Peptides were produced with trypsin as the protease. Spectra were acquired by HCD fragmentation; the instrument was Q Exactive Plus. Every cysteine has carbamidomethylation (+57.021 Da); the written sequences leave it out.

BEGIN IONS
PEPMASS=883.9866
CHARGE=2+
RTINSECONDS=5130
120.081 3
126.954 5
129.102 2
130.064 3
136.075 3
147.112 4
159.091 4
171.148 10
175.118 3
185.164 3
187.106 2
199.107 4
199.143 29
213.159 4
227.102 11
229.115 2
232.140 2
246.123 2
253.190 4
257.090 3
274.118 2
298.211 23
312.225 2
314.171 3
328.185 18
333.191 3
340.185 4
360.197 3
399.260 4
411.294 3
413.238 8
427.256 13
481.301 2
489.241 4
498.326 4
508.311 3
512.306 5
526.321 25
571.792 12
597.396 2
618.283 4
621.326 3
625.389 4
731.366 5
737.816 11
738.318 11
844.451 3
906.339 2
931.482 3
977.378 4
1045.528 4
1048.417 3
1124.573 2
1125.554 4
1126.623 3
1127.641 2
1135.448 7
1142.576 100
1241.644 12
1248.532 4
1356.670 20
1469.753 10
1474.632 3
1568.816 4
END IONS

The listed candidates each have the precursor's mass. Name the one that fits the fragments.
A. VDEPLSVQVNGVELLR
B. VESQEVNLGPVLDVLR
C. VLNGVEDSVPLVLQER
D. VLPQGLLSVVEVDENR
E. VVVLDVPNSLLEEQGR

The answer is E. Match counts for b and y ions: 1 for A, 2 for B, 2 for C, 2 for D and 21 for E.

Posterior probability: 99%
What each peak is:
ion	m/z
y1+	175.118
y2+	232.140
y3+	360.197
y4+	489.241
y5+	618.283
y6+	731.366
y7+	844.451
y8+	931.482
y9+	1045.528
y10+	1142.576
y10++	571.792
y11+	1241.644
y11++	621.326
y12+	1356.670
y13+	1469.753
y14+	1568.816
b2+	199.143
b3+	298.211
b4+	411.294
b5+	526.321
b6+	625.389
y10-H2O+	1124.573
y10-NH3+	1125.554
b5-H2O+	508.311
a2+	171.148
a5+	498.326
a6+	597.396
internal VL-CO	185.164
internal VL	213.159
internal LD	229.115
internal VVL	312.225
internal VLD	328.185
internal VVLD	427.256